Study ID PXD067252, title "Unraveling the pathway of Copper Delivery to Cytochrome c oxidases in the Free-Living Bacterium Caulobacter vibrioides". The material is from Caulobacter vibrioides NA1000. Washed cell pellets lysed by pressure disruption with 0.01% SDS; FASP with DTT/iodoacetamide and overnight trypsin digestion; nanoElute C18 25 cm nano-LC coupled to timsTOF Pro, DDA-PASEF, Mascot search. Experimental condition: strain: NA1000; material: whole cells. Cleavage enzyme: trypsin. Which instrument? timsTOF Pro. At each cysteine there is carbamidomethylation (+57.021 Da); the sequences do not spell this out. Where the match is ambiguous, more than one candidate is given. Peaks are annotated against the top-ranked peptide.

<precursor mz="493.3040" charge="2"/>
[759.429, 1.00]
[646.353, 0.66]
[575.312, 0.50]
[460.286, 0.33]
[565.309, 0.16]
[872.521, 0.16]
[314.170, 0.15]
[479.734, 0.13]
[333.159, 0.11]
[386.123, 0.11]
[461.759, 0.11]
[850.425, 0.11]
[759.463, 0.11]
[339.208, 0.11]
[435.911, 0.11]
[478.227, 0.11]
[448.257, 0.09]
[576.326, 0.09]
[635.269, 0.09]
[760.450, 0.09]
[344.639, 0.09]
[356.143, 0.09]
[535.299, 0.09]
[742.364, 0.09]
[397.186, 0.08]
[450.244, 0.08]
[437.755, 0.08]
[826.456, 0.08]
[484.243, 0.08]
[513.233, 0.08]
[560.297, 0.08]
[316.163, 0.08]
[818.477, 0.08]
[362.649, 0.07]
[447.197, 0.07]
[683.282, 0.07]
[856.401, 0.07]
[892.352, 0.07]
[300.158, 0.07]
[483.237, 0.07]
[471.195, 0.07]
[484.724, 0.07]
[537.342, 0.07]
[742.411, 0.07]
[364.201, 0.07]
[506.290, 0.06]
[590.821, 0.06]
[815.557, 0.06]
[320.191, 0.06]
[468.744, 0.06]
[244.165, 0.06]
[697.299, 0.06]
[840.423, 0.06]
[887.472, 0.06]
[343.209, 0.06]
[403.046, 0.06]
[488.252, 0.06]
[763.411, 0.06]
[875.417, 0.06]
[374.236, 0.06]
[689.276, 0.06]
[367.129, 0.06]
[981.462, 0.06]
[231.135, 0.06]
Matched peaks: 460.286 (y4); 575.312 (y5); 646.353 (y6); 742.411 (y7-NH3); 759.429 (y7); 872.521 (y8)
Call: LILADALTR - confident, 99%
Modifications: none | Molecular formula: C44H80N12O13 | Error: -3.4 ppm | Share of listed intensity explained: 37% | Backbone bonds with an ion: 5 of 8 | Protein's organism: Caulobacter vibrioides